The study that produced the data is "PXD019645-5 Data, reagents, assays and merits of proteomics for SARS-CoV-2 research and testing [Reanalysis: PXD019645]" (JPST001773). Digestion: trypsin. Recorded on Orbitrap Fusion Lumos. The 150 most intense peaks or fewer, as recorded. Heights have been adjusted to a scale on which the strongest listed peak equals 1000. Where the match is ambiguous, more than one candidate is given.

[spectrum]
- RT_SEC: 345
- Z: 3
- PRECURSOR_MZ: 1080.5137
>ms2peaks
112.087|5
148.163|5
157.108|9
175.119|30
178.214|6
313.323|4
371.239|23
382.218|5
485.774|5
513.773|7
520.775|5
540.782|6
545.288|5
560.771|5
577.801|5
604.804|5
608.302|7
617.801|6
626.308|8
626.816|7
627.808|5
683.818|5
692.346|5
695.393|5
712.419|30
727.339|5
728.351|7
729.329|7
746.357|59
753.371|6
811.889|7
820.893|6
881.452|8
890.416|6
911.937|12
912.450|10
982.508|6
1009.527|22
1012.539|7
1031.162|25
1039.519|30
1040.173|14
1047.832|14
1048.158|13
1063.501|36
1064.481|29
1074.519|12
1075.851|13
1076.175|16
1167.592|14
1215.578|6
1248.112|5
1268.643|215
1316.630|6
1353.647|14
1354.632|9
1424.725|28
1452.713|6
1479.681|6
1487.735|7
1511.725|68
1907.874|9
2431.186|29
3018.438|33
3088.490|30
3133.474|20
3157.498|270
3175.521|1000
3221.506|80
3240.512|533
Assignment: RPQYSNPPVQGEVM[Oxidation]EGADNQGAGEQGRPVR
P(correct): 90%
PTMs: oxidation on M14; Elemental formula: C133H211N45O48S; Theoretical neutral mass: 3238.5174 Da; Precursor mass error: +0.6 ppm; Explained intensity: 21%; Bond coverage: 16 of 29; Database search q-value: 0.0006; Order not shown by the fragments: R1-Q3, S5-N6, P7-V9, G11-E12, G16-A17, G21-E24, Q25-R27, P28-V29
Peaks accounted for:
175.12: y1
371.24: y3
712.42: y6
513.77: y10^2
577.80: y11^2
1268.64: y12
692.35: y13^2
1511.73: y15
820.89: y16^2
382.22: b3
545.29: b4
746.36: b6
1039.52: b9
1167.59: b10
1353.65: b12
1452.71: b13
157.11: y1-H2O
695.39: y6-NH3
881.45: y8-NH3
626.31: y12-NH3^2
683.82: y13-NH3^2
811.89: y16-H2O^2
728.35: b6-H2O
729.33: b6-NH3
1907.87: b18-CH4SO
1424.73: a13
1074.52: prec-H2O^3
112.09: R-NH3 immonium